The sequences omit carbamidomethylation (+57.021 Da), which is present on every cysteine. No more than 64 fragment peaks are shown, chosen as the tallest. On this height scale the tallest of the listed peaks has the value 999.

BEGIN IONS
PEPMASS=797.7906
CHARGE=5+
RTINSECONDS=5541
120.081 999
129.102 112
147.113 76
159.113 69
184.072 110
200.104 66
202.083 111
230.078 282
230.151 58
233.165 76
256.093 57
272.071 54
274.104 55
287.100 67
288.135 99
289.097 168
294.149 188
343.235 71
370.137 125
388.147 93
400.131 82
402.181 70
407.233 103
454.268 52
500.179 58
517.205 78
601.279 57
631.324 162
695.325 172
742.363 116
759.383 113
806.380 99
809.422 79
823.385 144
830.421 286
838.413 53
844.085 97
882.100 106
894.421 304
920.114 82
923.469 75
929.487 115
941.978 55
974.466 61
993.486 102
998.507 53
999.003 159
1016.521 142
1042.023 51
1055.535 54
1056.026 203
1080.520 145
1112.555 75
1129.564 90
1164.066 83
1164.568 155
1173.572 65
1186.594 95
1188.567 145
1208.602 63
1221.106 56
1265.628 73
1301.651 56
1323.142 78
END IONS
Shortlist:
1. NDGTFIGYKERPQDVDQREAPLNNFSVAQCQLM[Oxidation]K, probability 90%
PTMs: oxidation on M33 | Elemental formula: C170H266N50O57S2 | Monoisotopic mass: 3983.8894 Da | Mass error: +6.8 ppm | Cleavages seen: 14 of 33 | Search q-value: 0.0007 | From protein: RAC-alpha serine/threonine-protein kinase (AKT1, P31749) | Precursor neutral mass: 3983.917 Da | Residues whose order the peaks leave open: N1-D2, F5-L22, C30-Q31
Identified fragments: {"y1": 147.113, "y2": 294.149, "y3": 407.233, "y5": 695.325, "y6": 823.385, "y7": 894.421, "y8": 993.486, "y9": 1080.520, "b2": 230.078, "b3": 287.100, "b4": 388.147, "b22^2": 1265.628, "b22^3": 844.085, "b23^3": 882.100, "b24^3": 920.114, "y1-18": 129.102, "y2-64": 230.151, "y3-64": 343.235, "y5-64": 631.324, "y6-64": 759.383, "y7-64": 830.421, "y8-64": 929.487, "y9-64": 1016.521, "y20-18^2": 1173.572, "b4-18": 370.137, "b5-18": 517.205, "a2": 202.083, "int AQ": 200.104, "int DGT-18": 256.093, "int DGT": 274.104, "int QC": 289.097, "int CQL": 402.181, "imm F": 120.081}

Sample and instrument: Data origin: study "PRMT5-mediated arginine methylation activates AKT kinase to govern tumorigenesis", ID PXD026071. The biological material was derived from Homo sapiens. Conditions of this sample: strain: HEK293T; material: cells; genotype: HA-AKT1 overexpression; time: 48 h post transfection; extract: HA immunoprecipitation, AKT1 gel band. Proteins were cut into peptides with trypsin. The mass spectrometer used was Orbitrap Fusion Lumos, with HCD as the fragmentation method.